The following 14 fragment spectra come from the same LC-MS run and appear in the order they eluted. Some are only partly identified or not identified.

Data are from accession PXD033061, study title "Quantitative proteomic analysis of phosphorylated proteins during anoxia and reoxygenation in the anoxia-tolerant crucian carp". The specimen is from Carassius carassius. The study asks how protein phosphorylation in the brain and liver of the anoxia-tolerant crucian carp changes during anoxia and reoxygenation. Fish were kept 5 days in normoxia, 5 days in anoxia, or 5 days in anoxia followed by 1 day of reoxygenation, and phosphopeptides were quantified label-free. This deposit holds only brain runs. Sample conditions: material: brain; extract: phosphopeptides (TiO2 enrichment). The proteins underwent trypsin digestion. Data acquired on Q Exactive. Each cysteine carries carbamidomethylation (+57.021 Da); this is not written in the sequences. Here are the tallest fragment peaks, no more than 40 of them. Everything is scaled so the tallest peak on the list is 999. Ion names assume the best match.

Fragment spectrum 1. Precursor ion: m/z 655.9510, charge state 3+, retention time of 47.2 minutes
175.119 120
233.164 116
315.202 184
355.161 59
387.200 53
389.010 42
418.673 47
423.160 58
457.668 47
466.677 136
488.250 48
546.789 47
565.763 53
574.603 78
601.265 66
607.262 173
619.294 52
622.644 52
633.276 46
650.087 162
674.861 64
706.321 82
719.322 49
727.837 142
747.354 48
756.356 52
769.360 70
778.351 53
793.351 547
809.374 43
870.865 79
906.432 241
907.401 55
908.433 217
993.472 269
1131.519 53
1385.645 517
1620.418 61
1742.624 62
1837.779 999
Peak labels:
y1 +R: 175.119
y3 +PD: 387.200
y4 +T: 488.250
y5 +M: 619.294
y6 +S: 706.321
y7 +S: 793.351
y8 +I: 906.432
y9 +S: 993.472
y10++ +H: 565.763
y13 +PSA: 1385.645
y16++ +STS[Phospho]: 870.865
y17 +P: 1837.779
y14-H3PO4++: 727.837
y15-H3PO4++: 778.351
Peptide call: GAPSTS[Phospho]PSAHSISSMTPDR
Confidence: fairly high, 95%
Other candidates: -
Calculated monoisotopic mass: 1964.8299 Da; Precursor mass error: +0.6 ppm; Intensity explained: 61%; Bonds covered: 12 of 18; Stretches of unproven order: G1-A2, S4-S6, P7-A9, P17-D18

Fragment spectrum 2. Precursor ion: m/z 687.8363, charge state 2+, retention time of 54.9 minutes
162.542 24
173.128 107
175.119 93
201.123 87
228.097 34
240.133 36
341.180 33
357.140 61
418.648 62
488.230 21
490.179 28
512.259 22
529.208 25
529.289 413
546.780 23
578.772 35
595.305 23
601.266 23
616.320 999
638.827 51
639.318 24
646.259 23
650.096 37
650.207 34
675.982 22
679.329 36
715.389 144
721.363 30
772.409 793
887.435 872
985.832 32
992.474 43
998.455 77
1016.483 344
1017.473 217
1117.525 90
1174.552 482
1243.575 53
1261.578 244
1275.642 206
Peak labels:
y1 +R: 175.119
y4 +PAW: 529.289
y5 +S: 616.320
y6 +V: 715.389
y7 +G: 772.409
y8 +D: 887.435
y9 +E: 1016.483
y10 +T: 1117.525
y11 +G: 1174.552
y12 +S: 1261.578
b2 +LS: 201.123
b5 +GTE: 488.230
y4-NH3: 512.259
y11-H2O++: 578.772
y12-H2O: 1243.575
b3-H2O: 240.133
b4-H2O: 341.180
a2: 173.128
prec-NH3++: 679.329
Peptide call: LSGTEDGVSPAWR
Confidence: high, 99%
Other candidates: -
Calculated monoisotopic mass: 1373.6575 Da; Precursor mass error: +0.4 ppm; Intensity explained: 82%; Bonds covered: 10 of 12; Stretches of unproven order: P10-W12

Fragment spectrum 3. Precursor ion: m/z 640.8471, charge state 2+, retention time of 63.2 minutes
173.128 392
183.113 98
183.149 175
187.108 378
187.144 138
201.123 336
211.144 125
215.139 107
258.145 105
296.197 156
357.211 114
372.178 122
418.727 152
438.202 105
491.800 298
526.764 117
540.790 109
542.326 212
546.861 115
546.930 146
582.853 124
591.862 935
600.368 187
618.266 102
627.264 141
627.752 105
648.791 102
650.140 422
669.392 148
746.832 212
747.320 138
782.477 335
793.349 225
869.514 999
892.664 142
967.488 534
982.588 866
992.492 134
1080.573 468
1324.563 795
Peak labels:
y5: 600.368
y8 +SLS[Phospho]: 967.488
y9 +L: 1080.573
y9++: 540.790
b2 +VT: 201.123
y2-H2O: 258.145
y6-H3PO4: 669.392
y7-H3PO4: 782.477
y8-H3PO4: 869.514
y9-H3PO4: 982.588
y9-H3PO4++: 491.800
y10-H3PO4++: 542.326
b2-H2O: 183.113
b3-H2O: 296.197
a2: 173.128
prec-H3PO4++: 591.862
internal TL-CO: 187.144
internal TL: 215.139
internal VKE: 357.211
Peptide call: VTLSLS[Phospho]PVKEK
Confidence: high, 99%
Other candidates: -
Calculated monoisotopic mass: 1279.6789 Da; Precursor mass error: +0.6 ppm; Intensity explained: 62%; Bonds covered: 3 of 10; Stretches of unproven order: V1-T2, S4-S6, P7-K11

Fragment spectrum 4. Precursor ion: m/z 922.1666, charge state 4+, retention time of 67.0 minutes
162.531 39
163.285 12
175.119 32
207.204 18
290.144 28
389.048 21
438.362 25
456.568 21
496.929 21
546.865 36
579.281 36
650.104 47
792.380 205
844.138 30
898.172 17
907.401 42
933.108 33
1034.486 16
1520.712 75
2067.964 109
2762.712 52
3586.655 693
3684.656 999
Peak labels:
y1 +R: 175.119
y2 +D: 290.144
y6: 792.380
y7 +D: 907.401
y9++ +HI: 579.281
y12 +PEH: 1520.712
b19-H3PO4: 2067.964
b19-H3PO4++: 1034.486
Peptide call: GSYSSQHSHLGSEFRPLQS[Phospho]PEHHIDPIYEDR
Confidence: very low, 25%
Other candidates: GSYS[Phospho]SQHSHLGSEFRPLQSPEHHIDPIYEDR - very low, 5%; GS[Phospho]YSSQHSHLGSEFRPLQSPEHHIDPIYEDR - very low, 5%; GSYSS[Phospho]QHSHLGSEFRPLQSPEHHIDPIYEDR - very low, 5%

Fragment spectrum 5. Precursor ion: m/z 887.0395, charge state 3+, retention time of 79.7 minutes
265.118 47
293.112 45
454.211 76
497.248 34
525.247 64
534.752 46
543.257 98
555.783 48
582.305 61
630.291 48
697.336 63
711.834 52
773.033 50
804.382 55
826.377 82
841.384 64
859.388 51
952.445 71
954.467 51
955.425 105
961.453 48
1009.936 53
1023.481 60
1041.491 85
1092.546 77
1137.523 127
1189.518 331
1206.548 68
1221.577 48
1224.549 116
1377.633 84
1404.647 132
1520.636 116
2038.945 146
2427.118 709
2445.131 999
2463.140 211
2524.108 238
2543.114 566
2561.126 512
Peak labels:
y3 +CFK: 454.211
y4 +K: 582.305
y5 +D: 697.336
y6 +E: 826.377
y7 +E: 955.425
y8++ +L: 534.752
y12: 1520.636
b2 +EY: 293.112
b4 +LH: 543.257
b5 +S: 630.291
b8 +AGT: 859.388
y9-H3PO4: 1137.523
y10-H3PO4: 1224.549
y12-H3PO4++: 711.834
y18-H3PO4++: 1009.936
b4-H2O: 525.247
b8-H2O: 841.384
b9-H2O: 954.467
b10-H3PO4: 1041.491
a2: 265.118
Peptide call: EYLHSAGTIS[Phospho]PTSS[Phospho]LEEDKCFK
Confidence: medium, 70%
Other candidates: EYLHSAGTIS[Phospho]PTS[Phospho]SLEEDKCFK - very low, 20%; EYLHSAGTIS[Phospho]PT[Phospho]SSLEEDKCFK - very low, 5%

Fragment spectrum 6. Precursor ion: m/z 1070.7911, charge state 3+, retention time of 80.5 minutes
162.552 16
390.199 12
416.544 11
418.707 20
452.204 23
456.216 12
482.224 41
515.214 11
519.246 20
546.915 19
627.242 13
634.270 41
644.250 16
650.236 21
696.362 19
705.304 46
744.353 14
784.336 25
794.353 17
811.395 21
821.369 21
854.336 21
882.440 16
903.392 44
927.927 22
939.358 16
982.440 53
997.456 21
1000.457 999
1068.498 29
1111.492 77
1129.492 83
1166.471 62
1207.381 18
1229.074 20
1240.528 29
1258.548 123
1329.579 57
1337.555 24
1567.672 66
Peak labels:
y3 +QDK: 390.199
y4 +E: 519.246
y5 +D: 634.270
y6 +A: 705.304
y8 +PT: 903.392
y8++: 452.204
y9 +P: 1000.457
y10 +E: 1129.492
y11 +E: 1258.548
y12 +A: 1329.579
b6: 794.353
b10: 1166.471
b14: 1567.672
b14++: 784.336
y9-H2O: 982.440
y10-H2O: 1111.492
y11-H2O: 1240.528
b6-H3PO4: 696.362
b7-H3PO4: 811.395
b8-H3PO4: 882.440
b9-H3PO4: 997.456
b10-H3PO4: 1068.498
b18-H3PO4++: 927.927
b25-H2O++: 1337.555
internal PPTAD: 482.224
Peptide call: S[Phospho]LDRLEDADASTNVADQAEEPPTADEQDK
Confidence: high, 99%
Other candidates: -
Calculated monoisotopic mass: 3209.3521 Da; Precursor mass error: -0.2 ppm; Intensity explained: 89%; Bonds covered: 12 of 28; Stretches of unproven order: S1-E6, D7-A10, S11-V14, A15-Q17, P22-T23, Q27-K29

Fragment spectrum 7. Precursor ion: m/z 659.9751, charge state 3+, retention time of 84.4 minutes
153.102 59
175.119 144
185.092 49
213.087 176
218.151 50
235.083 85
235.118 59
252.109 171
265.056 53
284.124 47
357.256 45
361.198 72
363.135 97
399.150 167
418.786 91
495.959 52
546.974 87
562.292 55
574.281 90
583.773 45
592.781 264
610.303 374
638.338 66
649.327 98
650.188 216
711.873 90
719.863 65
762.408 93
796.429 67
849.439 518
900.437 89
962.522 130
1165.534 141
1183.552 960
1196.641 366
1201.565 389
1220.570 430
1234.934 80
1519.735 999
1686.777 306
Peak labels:
y1 +R: 175.119
y6: 649.327
y7 +L: 762.408
y8 +S: 849.439
y9 +I: 962.522
y11 +PH: 1196.641
y13++ +PE: 711.873
y15 +PS[Phospho]: 1686.777
Peptide call: GSFPS[Phospho]PEPHISLTTGSQR
Confidence: medium, 80%
Other candidates: GS[Phospho]FPSPEPHISLTTGSQR - very low, 10%

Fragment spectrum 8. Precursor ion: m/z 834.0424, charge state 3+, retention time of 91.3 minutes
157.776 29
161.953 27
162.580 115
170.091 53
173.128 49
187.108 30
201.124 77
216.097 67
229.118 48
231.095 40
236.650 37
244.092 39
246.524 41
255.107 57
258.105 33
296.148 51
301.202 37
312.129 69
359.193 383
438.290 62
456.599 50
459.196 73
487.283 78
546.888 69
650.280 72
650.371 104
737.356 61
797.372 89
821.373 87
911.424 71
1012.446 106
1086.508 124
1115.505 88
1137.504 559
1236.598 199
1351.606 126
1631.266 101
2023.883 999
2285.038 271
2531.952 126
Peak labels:
y3 +PDK: 359.193
y4 +K: 487.283
y10: 1137.504
y11 +V: 1236.598
y12 +D: 1351.606
y14++ +LE: 797.372
y16++ +LD: 911.424
y18 +SD: 2023.883
y18++: 1012.446
y21 +GGF: 2285.038
b3 +GGT: 216.097
b4-H2O: 255.107
b5-H2O: 312.129
b6-H2O: 459.196
internal DL-CO: 201.124
internal DL: 229.118
Peptide call: GGTGGFSDLDLEDVGNDNSYKPDK
Confidence: fairly high, 90%
Other candidates: -
Calculated monoisotopic mass: 2499.1038 Da; Precursor mass error: +0.6 ppm; Intensity explained: 68%; Bonds covered: 9 of 23; Stretches of unproven order: G1-T3, G4-F6, S7-D8, L9-D10, L11-E12, G15-Y20, P22-K24

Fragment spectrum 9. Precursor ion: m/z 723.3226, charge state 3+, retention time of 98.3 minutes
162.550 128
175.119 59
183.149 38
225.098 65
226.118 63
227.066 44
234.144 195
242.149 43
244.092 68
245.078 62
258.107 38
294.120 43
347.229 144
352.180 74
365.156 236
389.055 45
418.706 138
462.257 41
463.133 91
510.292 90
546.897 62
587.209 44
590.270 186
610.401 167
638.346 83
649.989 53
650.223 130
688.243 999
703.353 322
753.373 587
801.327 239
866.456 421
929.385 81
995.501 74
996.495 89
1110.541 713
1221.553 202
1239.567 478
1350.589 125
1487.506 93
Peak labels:
y2 +SK: 234.144
y3 +L: 347.229
y4 +Y: 510.292
y5 +Q: 638.346
y6 +D: 753.373
y7 +I: 866.456
y8 +E: 995.501
y9 +D: 1110.541
y10 +E: 1239.567
b2 +SH: 225.098
b4 +S[Phospho]A: 463.133
b6 +PQ: 688.243
b7 +I: 801.327
b8 +Q: 929.385
y10-H2O: 1221.553
y11-NH3: 1350.589
b3-H3PO4: 294.120
b4-H3PO4: 365.156
b6-H3PO4: 590.270
b7-H3PO4: 703.353
b7-H3PO4++: 352.180
internal PQ: 226.118
internal ED-H2O: 227.066
internal QI: 242.149
internal DQ: 244.092
internal ED: 245.078
internal QE: 258.107
Peptide call: SHS[Phospho]APQIQEDEIDQYLSK
Confidence: fairly high, 95%
Other candidates: -
Calculated monoisotopic mass: 2166.9471 Da; Precursor mass error: -0.5 ppm; Intensity explained: 84%; Bonds covered: 13 of 17; Stretches of unproven order: S1-H2, S3-A4, P5-Q6, S17-K18

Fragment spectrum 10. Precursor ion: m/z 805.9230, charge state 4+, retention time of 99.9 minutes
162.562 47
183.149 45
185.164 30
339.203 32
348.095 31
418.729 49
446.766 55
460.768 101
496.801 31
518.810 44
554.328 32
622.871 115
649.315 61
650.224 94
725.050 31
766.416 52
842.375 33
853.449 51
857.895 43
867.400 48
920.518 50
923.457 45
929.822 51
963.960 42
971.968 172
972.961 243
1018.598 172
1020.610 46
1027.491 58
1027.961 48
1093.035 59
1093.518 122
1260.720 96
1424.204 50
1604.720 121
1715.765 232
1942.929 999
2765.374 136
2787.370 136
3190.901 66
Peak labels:
y4: 554.328
y6 +PD: 766.416
y7 +S: 853.449
y15: 1604.720
y17++ +IQ: 923.457
y18 +P: 1942.929
y18++: 971.968
y20++ +IE: 1093.035
b10++: 518.810
y16-NH3: 1715.765
y16-H2O++: 857.895
y19-H2O++: 1027.491
y19-NH3++: 1027.961
b9-NH3: 920.518
b9-NH3++: 460.768
b10-H2O: 1018.598
b12-H2O: 1260.720
internal PIQ: 339.203
Peptide call: QKDKPVAGIVIEPIQAEGGDNHASPDFFIK
Confidence: low, 60%
Other candidates: -

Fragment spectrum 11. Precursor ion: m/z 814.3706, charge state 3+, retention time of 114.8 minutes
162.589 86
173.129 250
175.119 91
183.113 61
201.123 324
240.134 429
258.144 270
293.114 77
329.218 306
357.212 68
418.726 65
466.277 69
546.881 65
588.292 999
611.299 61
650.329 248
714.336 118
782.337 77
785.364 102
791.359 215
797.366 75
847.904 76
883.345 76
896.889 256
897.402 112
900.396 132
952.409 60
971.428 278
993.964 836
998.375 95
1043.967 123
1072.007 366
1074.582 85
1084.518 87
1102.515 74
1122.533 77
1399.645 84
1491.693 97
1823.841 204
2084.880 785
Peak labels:
y1 +R: 175.119
y5: 588.292
y8 +AGS[Phospho]: 883.345
y9 +D: 998.375
y16++: 896.889
y18 +YE: 2084.880
b2 +VT: 201.123
b3 +G: 258.144
b4 +V: 357.212
y7-H3PO4: 714.336
y8-H3PO4: 785.364
y9-H3PO4: 900.396
y10-H3PO4: 971.428
y11-H3PO4: 1084.518
y15-H3PO4++: 791.359
y16-H3PO4++: 847.904
y17-H3PO4: 1823.841
y17-H2O++: 952.409
y18-H3PO4++: 993.964
y20-H3PO4++: 1072.007
b2-H2O: 183.113
b3-H2O: 240.134
a2: 173.129
a4: 329.218
internal YE: 293.114
Peptide call: VTGVYELSLCHLADAGS[Phospho]PGMQR
Confidence: high, 99%
Other candidates: -
Calculated monoisotopic mass: 2440.0916 Da; Precursor mass error: -0.7 ppm; Intensity explained: 82%; Bonds covered: 8 of 21; Stretches of unproven order: V1-T2, Y5-E6, L7-A13, A15-S17, P18-Q21

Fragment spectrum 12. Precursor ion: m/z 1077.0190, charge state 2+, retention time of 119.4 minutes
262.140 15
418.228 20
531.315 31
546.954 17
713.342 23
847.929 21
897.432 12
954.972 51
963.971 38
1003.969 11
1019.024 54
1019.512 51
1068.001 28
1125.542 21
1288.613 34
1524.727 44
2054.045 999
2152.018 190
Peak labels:
y2 +DK: 262.140
y4 +GV: 418.228
y5 +L: 531.315
b18++: 1003.969
b11-H3PO4: 1125.542
b12-H3PO4: 1288.613
b13-H3PO4++: 713.342
b14-H3PO4: 1524.727
b16-H3PO4++: 847.929
b18-H3PO4++: 954.972
prec-H2O++: 1068.001
Peptide call: [Gln->pyro-Glu]-QRTLSTSGES[Phospho]LYHVLGVDK
Confidence: very low, 25%
Other candidates: [Gln->pyro-Glu]-QRTLS[Phospho]TSGESLYHVLGVDK - very low, 20%; [Gln->pyro-Glu]-QRTLSTS[Phospho]GESLYHVLGVDK - very low, 20%; [Gln->pyro-Glu]-QRT[Phospho]LSTSGESLYHVLGVDK - very low, 10%

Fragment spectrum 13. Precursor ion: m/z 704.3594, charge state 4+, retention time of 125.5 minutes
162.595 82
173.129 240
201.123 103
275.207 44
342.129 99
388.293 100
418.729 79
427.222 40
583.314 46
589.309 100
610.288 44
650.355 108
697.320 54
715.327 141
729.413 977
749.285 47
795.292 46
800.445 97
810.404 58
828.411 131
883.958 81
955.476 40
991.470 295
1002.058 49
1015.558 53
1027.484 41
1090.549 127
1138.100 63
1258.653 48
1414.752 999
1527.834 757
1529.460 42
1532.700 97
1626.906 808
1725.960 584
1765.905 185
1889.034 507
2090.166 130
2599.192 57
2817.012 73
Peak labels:
y2 +KK: 275.207
y3 +I: 388.293
y6 +PED: 729.413
y7 +A: 800.445
y11: 1258.653
y13 +GV: 1414.752
y14 +L: 1527.834
y15 +V: 1626.906
y16 +V: 1725.960
y17 +Y: 1889.034
y21++: 1138.100
b2 +SL: 201.123
b8-H3PO4: 715.327
b8-H2O: 795.292
b9-H3PO4: 828.411
b10-H3PO4: 991.470
b11-H3PO4: 1090.549
a2: 173.129
internal PED: 342.129
Peptide call: SLS[Phospho]TAGESLYVVLGVDKNTAPEDIKK
Confidence: low, 60%
Other candidates: SLST[Phospho]AGESLYVVLGVDKNTAPEDIKK - very low, 25%; S[Phospho]LSTAGESLYVVLGVDKNTAPEDIKK - very low, 5%; SLSTAGES[Phospho]LYVVLGVDKNTAPEDIKK - very low, 5%

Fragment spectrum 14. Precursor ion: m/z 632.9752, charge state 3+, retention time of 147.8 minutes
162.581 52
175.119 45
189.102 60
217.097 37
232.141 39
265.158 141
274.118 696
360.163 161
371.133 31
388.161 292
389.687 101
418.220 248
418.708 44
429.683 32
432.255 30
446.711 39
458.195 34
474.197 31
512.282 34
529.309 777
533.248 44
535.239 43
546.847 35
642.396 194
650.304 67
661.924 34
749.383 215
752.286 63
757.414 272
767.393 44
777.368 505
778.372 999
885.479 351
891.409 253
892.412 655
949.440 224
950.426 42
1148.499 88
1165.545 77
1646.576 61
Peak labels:
y1 +R: 175.119
y4 +AVS: 432.255
y5 +P: 529.309
y5++: 265.158
y6 +L: 642.396
y7 +D: 757.414
y9 +GA: 885.479
b7: 752.286
y5-NH3: 512.282
b8-H3PO4: 767.393
Peptide call: ATT[Phospho]PSVDLFGADLPAVSR
Confidence: very low, 35%
Other candidates: ATTPS[Phospho]VDLFGADLPAVSR - very low, 35%; AT[Phospho]TPSVDLFGADLPAVSR - very low, 15%